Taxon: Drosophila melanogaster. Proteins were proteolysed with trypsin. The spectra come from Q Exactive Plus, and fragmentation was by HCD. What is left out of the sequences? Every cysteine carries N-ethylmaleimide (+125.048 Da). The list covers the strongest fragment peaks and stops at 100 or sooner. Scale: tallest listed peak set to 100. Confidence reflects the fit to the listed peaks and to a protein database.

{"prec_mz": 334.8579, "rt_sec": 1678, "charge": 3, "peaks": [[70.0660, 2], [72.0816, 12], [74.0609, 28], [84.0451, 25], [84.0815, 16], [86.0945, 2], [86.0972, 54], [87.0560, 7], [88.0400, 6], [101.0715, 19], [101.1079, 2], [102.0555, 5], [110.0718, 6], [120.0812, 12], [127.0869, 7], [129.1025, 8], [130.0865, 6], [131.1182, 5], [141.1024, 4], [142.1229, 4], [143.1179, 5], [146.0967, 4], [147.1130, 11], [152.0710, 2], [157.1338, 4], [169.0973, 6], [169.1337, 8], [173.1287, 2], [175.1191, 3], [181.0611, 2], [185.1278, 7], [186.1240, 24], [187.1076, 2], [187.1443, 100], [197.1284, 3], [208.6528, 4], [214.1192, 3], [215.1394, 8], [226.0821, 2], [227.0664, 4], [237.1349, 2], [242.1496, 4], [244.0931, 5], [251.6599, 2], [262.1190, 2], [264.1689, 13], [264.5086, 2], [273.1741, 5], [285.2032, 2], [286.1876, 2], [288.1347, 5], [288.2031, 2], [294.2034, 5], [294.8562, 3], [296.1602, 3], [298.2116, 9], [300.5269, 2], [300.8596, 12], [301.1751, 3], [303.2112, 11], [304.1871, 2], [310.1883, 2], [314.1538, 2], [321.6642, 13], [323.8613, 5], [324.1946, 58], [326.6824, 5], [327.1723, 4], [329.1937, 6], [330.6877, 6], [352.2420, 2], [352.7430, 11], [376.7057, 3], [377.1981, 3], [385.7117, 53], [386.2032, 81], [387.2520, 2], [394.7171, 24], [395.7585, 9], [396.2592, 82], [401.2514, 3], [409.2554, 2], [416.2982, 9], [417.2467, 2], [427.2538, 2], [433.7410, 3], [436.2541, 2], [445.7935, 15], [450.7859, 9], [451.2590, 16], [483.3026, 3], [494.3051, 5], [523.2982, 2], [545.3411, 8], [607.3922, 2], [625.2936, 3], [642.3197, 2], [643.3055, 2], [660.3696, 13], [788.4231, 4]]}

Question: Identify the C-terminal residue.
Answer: Lysine (K)

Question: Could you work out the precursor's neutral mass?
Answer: 1001.552 Da [(m/z − 1.00728) × 3].

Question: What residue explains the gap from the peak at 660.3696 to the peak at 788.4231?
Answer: A difference of 128.0535 is observed; it matches glutamine (Q), residue mass 128.0586.

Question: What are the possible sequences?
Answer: TIQDEIRK
Probability: 99%
Could also be: nothing close

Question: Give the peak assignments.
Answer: 74.0609 y(1) 2+, 84.0451 immonium E-H2O, 84.0815 immonium K-NH3, 86.0972 immonium L/I, 88.0400 immonium D, 101.0715 immonium Q, 101.1079 immonium K, 102.0555 immonium E, 129.1025 y(1)-H2O, 130.0865 y(1)-NH3, 147.1130 y(1), 187.1443 a(2), 197.1284 b(2)-H2O, 208.6528 y(3) 2+, 215.1394 b(2), 242.1496 int IQ, 244.0931 int QD, 264.1689 y(4)-H2O 2+, 273.1741 y(4) 2+, 285.2032 y(2)-H2O, 286.1876 y(2)-NH3, 301.1751 y(7) 3+, 303.2112 y(2), 330.6877 y(5) 2+, 385.7117 y(6)-H2O 2+, 386.2032 y(6)-NH3 2+, 394.7171 y(6) 2+, 416.2982 y(3), 451.2590 y(7) 2+, 545.3411 y(4), 660.3696 y(5), 788.4231 y(6)